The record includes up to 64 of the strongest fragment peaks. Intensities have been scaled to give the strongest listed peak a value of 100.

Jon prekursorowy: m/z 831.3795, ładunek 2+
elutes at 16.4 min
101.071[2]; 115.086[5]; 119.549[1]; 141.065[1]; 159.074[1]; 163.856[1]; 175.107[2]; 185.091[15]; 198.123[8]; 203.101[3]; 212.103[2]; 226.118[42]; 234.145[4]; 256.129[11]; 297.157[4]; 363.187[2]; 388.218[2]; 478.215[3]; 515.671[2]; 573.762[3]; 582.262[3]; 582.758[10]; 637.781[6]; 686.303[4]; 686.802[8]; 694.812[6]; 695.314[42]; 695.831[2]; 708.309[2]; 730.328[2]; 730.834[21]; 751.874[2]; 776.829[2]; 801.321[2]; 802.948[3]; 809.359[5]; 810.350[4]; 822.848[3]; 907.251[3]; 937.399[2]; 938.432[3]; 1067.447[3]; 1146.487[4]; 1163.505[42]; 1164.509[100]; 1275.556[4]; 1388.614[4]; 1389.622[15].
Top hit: TTAPQPEQTTEDESK
ID confidence: near certain, 99%
Close rivals: none
Modifications: none
Molecular formula: C67H108N18O31
Precursor error: +1.0 ppm
Share of listed intensity explained: 30%
Cleavages seen: 9 of 14
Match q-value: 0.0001
Source protein: Uncharacterized protein (KIW84_074231, A0A9D4VT82)
Residues: 209-223
Residues the ladder does not order: P4-Q5, P6-E7, T10-E11, S14-K15
What each peak is:
101.071[2] <imm. Q>; 115.086[5] <?>; 119.549[1] <?>; 141.065[1] <?>; 159.074[1] <?>; 163.856[1] <?>; 175.107[2] <a2>; 185.091[15] <b2-H2O>; 198.123[8] <?>; 203.101[3] <b2>; 212.103[2] <?>; 226.118[42] <?>; 234.145[4] <y2>; 256.129[11] <b3-H2O>; 297.157[4] <internal APQ>; 363.187[2] <y3>; 388.218[2] <?>; 478.215[3] <y4>; 515.671[2] <?>; 573.762[3] <?>; 582.262[3] <y10++>; 582.758[10] <?>; 637.781[6] <y11-NH3++>; 686.303[4] <y12-NH3++>; 686.802[8] <?>; 694.812[6] <y12++>; 695.314[42] <?>; 695.831[2] <?>; 708.309[2] <y6>; 730.328[2] <y13++>; 730.834[21] <?>; 751.874[2] <?>; 776.829[2] <?>; 801.321[2] <?>; 802.948[3] <?>; 809.359[5] <y7>; 810.350[4] <?>; 822.848[3] <?>; 907.251[3] <?>; 937.399[2] <y8>; 938.432[3] <?>; 1067.447[3] <?>; 1146.487[4] <y10-NH3>; 1163.505[42] <y10>; 1164.509[100] <?>; 1275.556[4] <?>; 1388.614[4] <y12>; 1389.622[15] <?>.

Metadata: The sample is from Lathyrus oleraceus. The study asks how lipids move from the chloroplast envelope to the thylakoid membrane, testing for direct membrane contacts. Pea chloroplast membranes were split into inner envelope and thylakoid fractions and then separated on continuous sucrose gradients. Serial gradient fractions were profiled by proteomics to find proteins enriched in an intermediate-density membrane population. Protease for the digest: trypsin. Mass spectrometer: Orbitrap Eclipse.